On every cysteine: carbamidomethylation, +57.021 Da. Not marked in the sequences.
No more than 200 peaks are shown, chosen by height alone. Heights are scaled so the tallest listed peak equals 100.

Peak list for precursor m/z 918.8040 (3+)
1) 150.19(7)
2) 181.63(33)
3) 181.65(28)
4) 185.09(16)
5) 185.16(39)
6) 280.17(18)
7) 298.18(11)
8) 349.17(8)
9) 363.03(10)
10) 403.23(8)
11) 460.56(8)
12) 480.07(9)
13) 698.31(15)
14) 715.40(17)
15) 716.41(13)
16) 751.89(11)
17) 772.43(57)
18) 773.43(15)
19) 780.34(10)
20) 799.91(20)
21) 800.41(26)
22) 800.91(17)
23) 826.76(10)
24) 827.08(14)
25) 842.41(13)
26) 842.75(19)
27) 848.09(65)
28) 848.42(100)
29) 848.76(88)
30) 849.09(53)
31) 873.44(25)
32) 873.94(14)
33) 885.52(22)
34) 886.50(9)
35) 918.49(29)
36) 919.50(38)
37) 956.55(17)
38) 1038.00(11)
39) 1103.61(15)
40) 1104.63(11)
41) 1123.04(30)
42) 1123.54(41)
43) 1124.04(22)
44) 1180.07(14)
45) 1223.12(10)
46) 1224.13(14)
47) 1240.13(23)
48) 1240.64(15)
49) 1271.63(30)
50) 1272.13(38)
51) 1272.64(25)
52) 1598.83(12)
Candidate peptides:
  VIPSLGNNDVFPHNM[+15.9949]FALGPTLQTR 90%
Molecular formula: C123H192N34O36S; Intensity explained: 73%; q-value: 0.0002; Protein match: Endopolyphosphatase (PPN1, Q04119); Residues: 218-242; Species: Saccharomyces cerevisiae; Precursor neutral mass: 2753.390 Da; Order not shown by the fragments: V1-I2, S4-L5, G6-V10, P12-M15, P20-Q23, T24-R25
Assigned peaks:
185.09 int. PS
185.16 a(2)
280.17 int. IPS-H2O
298.18 int. IPS
715.40 y(6)
716.41 y(6) M+1
772.43 y(7)
773.43 y(7) M+1
799.91 y(14)++
800.41 y(14)++ M+1
800.91 y(14)++ M+2
848.09 y(23)+++
848.42 y(23)+++ M+1
848.76 y(23)+++ M+2
849.09 y(23)+++ M+3
873.44 y(15)++
873.94 y(15)++ M+1
885.52 y(8)
956.55 y(9)
1103.61 y(10)
1123.04 y(20)++
1123.54 y(20)++ M+1
1124.04 y(20)++ M+2
1223.12 y(22)++
1240.13 b(23)++
1240.64 b(23)++ M+1
1271.63 y(23)++
1272.13 y(23)++ M+1
1272.64 y(23)++ M+2
1598.83 y(14)

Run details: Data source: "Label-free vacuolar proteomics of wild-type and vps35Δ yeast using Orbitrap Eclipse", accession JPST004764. Organism: Saccharomyces cerevisiae. Sample conditions: strain: BY4741; material: isolated vacuoles; genotype: wild type; time: stationary phase. Digestion was done with trypsin. For these measurements the instrument was Orbitrap Eclipse and fragmentation was done by HCD.